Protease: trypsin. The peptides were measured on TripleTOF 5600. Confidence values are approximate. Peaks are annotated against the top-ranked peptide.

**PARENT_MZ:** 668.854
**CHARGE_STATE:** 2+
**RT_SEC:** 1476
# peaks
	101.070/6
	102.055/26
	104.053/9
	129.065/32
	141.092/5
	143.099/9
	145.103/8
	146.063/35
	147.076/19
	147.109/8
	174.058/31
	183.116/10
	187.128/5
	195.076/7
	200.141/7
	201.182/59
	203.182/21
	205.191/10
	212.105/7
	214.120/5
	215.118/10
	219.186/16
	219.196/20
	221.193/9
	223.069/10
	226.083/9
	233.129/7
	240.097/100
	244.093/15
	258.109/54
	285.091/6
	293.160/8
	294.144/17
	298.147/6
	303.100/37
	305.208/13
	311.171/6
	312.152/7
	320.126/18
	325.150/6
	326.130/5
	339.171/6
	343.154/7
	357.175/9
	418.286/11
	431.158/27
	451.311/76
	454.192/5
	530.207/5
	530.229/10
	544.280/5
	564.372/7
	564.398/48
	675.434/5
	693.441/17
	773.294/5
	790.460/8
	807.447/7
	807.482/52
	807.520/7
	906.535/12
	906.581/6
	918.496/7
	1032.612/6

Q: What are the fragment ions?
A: 451.311 y1 +K[iTRAQ8plex]; 564.398 y2 +L; 693.441 y3 +E; 807.482 y4 +N; 174.058 b1 +[Acetyl]-M; 303.100 b2 +E; 431.158 b3 +Q; 530.229 b4 +V; 675.434 y3-H2O; 790.460 y4-NH3; 285.091 b2-H2O; 146.063 a1; 357.175 int EQV; 101.070 imm Q; 102.055 imm E; 104.053 imm M

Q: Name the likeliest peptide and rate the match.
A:
#1 [Acetyl]-MEQVNELK[iTRAQ8plex] (confidence 0.99)

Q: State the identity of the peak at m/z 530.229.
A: You are looking at b4 at m/z 530.229, which corresponds to the first 4 residues (MEQV), charge 1+.

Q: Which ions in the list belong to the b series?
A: b1, b2, b3 and b4.

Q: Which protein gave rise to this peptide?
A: Stress-induced-phosphoprotein 1 (Stip1, O35814), residues 1 to 8.